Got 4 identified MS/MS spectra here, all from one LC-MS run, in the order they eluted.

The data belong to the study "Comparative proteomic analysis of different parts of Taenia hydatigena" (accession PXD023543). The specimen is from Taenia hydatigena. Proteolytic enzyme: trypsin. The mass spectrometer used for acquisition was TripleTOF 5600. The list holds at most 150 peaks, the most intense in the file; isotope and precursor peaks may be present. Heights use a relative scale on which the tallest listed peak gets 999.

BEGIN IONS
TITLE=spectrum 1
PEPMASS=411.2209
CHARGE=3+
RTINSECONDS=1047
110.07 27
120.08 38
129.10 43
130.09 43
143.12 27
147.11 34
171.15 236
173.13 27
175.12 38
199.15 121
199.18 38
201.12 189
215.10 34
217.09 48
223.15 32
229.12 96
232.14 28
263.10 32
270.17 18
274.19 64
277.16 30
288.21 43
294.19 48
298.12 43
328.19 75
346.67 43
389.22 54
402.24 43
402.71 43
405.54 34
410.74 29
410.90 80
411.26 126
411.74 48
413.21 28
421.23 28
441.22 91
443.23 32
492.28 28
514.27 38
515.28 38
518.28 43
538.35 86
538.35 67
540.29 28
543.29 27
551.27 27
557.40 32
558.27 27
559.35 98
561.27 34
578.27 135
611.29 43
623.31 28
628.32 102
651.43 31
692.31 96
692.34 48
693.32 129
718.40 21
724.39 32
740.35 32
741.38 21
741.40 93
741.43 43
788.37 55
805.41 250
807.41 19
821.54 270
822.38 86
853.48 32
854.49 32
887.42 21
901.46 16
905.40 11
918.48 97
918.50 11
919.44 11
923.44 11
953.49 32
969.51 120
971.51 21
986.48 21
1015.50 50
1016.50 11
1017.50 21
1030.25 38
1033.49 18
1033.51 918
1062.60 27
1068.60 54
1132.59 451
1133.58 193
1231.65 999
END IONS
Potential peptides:
1. VVDLINHM(ox)FK (prob. 0.99)
Backbone bonds with an ion: 9 of 9
Observed mass: 1230.641 Da
Fragment matches:
* 110.07 = imm. H
* 120.08 = imm. F
* 129.10 = y1-H2O
* 130.09 = y1-NH3
* 147.11 = y1
* 171.15 = a2
* 199.15 = b2
* 201.12 = int. DL-CO
* 215.10 = int. VD
* 229.12 = int. DL
* 277.16 = y2-NH3
* 294.19 = y2
* 346.67 = y5²⁺
* 405.54 = precursor-NH3³⁺
* 441.22 = y3
* 558.27 = y9-NH3²⁺
* 578.27 = y4
* 628.32 = y5-CH4SO
* 692.31 = y5
* 788.37 = y6-NH3
* 805.41 = y6
* 854.49 = y7-CH4SO
* 901.46 = y7-NH3
* 918.48 = y7
* 1015.50 = y8-H2O
* 1016.50 = y8-H2O+i
* 1033.51 = y8
* 1132.59 = y9
* 1133.58 = y9+i
* 1231.65 = precursor

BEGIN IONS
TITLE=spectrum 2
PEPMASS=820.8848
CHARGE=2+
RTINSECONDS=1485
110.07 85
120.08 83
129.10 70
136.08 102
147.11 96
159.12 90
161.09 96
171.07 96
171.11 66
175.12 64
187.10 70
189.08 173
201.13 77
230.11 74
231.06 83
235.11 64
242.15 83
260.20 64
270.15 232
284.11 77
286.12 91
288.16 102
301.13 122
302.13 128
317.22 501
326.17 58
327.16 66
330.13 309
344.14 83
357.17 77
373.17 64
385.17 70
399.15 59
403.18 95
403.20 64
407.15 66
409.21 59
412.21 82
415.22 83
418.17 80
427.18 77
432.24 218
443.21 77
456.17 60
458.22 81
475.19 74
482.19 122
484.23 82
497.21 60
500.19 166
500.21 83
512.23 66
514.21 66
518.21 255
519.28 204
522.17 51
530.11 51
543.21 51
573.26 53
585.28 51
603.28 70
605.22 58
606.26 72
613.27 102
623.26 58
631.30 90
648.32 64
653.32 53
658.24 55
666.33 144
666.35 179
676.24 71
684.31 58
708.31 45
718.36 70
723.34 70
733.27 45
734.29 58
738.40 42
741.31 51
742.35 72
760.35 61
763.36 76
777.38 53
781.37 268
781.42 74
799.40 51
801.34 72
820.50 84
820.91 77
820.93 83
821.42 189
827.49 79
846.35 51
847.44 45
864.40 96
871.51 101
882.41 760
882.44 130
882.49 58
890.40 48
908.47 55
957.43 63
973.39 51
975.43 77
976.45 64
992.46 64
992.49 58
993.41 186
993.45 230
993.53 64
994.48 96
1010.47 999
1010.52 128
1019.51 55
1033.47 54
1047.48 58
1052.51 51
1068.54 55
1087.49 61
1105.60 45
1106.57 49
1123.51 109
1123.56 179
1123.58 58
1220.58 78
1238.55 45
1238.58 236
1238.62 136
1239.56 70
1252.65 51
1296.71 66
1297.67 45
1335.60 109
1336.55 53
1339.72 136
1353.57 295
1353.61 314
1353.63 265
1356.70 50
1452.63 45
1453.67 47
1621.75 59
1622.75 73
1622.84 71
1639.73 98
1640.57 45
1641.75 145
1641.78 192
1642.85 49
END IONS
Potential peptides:
1. TSVDDIQTDFSDGIK (prob. 0.99)
Backbone bonds with an ion: 13 of 14
Observed mass: 1639.755 Da
Fragment matches:
* 120.08 = imm. F
* 129.10 = y1-H2O
* 147.11 = y1
* 161.09 = a2
* 171.07 = b2-H2O
* 189.08 = b2
* 230.11 = int. QT
* 242.15 = int. IQ
* 260.20 = y2
* 270.15 = b3-H2O
* 288.16 = b3
* 302.13 = int. SVD
* 317.22 = y3
* 330.13 = int. VDD
* 373.17 = int. SDGI
* 385.17 = b4-H2O
* 403.18 = b4
* 407.15 = int. FSDG
* 415.22 = y4-NH3
* 432.24 = y4
* 443.21 = int. VDDI
* 458.22 = int. DIQT
* 500.19 = b5-H2O
* 518.21 = b5
* 519.28 = y5
* 613.27 = b6-H2O
* 631.30 = b6
* 648.32 = y6-H2O
* 666.35 = y6
* 763.36 = y7-H2O
* 781.37 = y7
* 864.40 = y8-H2O
* 882.41 = y8
* 957.43 = b9-H2O
* 975.43 = b9
* 992.46 = y9-H2O
* 993.45 = y9-NH3
* 1010.47 = y9
* 1123.56 = y10
* 1220.58 = y11-H2O
* 1238.58 = y11
* 1335.60 = y12-H2O
* 1353.61 = y12

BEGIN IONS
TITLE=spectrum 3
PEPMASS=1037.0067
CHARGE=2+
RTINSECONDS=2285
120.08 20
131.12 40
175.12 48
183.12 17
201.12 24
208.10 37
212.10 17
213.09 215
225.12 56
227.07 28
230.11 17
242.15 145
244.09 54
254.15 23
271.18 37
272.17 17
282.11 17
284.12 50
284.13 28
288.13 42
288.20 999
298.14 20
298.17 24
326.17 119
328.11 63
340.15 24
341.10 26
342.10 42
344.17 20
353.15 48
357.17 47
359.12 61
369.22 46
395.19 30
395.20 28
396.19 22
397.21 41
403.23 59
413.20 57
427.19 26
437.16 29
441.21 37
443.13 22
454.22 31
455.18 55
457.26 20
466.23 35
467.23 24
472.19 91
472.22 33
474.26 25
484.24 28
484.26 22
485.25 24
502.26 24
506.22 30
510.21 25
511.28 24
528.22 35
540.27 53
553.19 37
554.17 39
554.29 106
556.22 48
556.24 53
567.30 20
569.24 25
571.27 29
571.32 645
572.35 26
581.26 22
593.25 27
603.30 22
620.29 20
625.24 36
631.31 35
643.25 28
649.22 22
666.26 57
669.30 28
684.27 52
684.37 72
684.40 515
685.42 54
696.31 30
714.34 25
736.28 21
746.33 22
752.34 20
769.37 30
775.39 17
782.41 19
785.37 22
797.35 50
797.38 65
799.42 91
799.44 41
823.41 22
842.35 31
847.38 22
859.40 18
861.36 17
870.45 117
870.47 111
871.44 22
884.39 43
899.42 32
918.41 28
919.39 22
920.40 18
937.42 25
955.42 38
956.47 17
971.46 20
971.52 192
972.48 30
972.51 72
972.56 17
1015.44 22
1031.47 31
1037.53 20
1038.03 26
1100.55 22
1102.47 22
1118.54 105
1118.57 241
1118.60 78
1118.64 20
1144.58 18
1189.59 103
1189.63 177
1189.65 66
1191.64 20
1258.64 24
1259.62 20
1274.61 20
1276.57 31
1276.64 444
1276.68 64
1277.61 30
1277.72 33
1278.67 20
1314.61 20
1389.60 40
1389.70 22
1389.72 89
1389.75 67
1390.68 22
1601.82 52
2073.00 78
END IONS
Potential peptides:
1. LQDDPDLSAFTADIPADLR (prob. 0.99)
Backbone bonds with an ion: 16 of 18
Protein match: FAS1 domain-containing protein (TASK_LOCUS4235, A0A0R3W2Y8)
Observed mass: 2071.999 Da
Fragment matches:
* 120.08 = imm. F
* 175.12 = y1
* 213.09 = int. DP
* 225.12 = b2-NH3
* 242.15 = b2
* 244.09 = int. QD
* 271.18 = y2-NH3
* 288.20 = y2
* 326.17 = int. PDL
* 328.11 = int. DDP
* 340.15 = b3-NH3
* 357.17 = b3
* 403.23 = y3
* 413.20 = int. PDLS
* 455.18 = b4-NH3
* 474.26 = y4
* 484.24 = int. PDLSA
* 554.29 = y5-NH3
* 571.32 = y5
* 631.31 = int. PDLSAF
* 666.26 = b6-H2O
* 684.27 = b6
* 684.40 = y6
* 769.37 = a7
* 782.41 = y7-NH3
* 797.38 = b7
* 799.42 = y7
* 870.47 = y8
* 884.39 = b8
* 937.42 = b9-H2O
* 955.42 = b9
* 971.46 = y18-H2O²⁺
* 971.52 = y9
* 972.51 = y9+i
* 1100.55 = y10-H2O
* 1118.57 = y10
* 1189.63 = y11
* 1258.64 = y12-H2O
* 1259.62 = y12-NH3
* 1274.61 = b12
* 1276.64 = y12
* 1389.60 = b13
* 1389.75 = y13
* 1601.82 = y15
* 2073.00 = precursor

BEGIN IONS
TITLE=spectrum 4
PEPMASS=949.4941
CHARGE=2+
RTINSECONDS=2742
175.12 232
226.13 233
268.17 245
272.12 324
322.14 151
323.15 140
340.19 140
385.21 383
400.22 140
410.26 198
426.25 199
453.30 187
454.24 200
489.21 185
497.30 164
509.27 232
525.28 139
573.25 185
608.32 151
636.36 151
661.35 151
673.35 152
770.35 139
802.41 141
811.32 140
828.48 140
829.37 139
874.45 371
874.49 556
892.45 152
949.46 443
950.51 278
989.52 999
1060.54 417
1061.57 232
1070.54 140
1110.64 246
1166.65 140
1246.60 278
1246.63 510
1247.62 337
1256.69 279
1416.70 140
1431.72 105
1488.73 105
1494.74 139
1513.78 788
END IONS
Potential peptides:
1. GDVIPGLWADGMEVLAVR (prob. 0.90)
Backbone bonds with an ion: 7 of 17
Protein match: Pyruvate dehydrogenase E1 component subunit alpha (TASK_LOCUS8331, A0A0R3WCA9)
Observed mass: 1896.974 Da
Fragment matches:
* 175.12 = y1
* 268.17 = int. IPG
* 272.12 = b3
* 385.21 = b4
* 525.28 = int. PGLWA
* 874.49 = y8
* 989.52 = y9
* 1060.54 = y10
* 1246.63 = y11
* 1513.78 = y14